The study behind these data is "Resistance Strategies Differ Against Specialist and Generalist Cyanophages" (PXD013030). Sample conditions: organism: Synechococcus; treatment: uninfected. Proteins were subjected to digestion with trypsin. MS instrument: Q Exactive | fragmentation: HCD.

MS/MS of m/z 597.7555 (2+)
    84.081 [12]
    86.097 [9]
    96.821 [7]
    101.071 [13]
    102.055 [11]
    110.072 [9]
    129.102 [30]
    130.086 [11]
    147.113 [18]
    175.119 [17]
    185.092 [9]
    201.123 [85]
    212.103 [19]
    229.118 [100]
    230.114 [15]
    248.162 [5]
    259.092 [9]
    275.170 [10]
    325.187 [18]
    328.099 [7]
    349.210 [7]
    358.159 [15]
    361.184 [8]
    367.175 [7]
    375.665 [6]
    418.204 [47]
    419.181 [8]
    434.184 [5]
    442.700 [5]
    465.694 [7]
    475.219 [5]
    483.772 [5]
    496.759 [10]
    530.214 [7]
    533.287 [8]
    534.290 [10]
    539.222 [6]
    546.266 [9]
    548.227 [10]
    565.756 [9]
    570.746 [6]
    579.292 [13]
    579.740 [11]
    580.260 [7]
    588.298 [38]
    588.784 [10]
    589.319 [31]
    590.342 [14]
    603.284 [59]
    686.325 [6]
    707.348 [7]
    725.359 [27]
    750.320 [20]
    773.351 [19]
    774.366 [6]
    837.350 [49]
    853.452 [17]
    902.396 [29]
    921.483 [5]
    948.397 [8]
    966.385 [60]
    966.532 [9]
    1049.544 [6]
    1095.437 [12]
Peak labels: 175.119 = y1 +R, 361.184 = y3 +GE, 418.204 = y4 +G, 546.266 = y5 +Q, 603.284 = y6 +G, 750.320 = y7 +M(ox), 375.665 = y7(2+), 837.350 = y8 +S, 419.181 = y8(2+), 966.385 = y9 +E, 1095.437 = y10 +E, 548.227 = y10(2+), 229.118 = b2 +VE, 358.159 = b3 +E, 686.325 = y7-CH4SO, 773.351 = y8-CH4SO, 902.396 = y9-CH4SO, 948.397 = y9-H2O, 539.222 = y10-H2O(2+), 201.123 = a2, 565.756 = p-CH4SO(2+), 259.092 = int EE, 101.071 = immonium Q, 102.055 = immonium E
Proposed peptide: VEESM(ox)GQGGER - 99%
Precursor error: -1.5 ppm | Observed mass: 1193.496 Da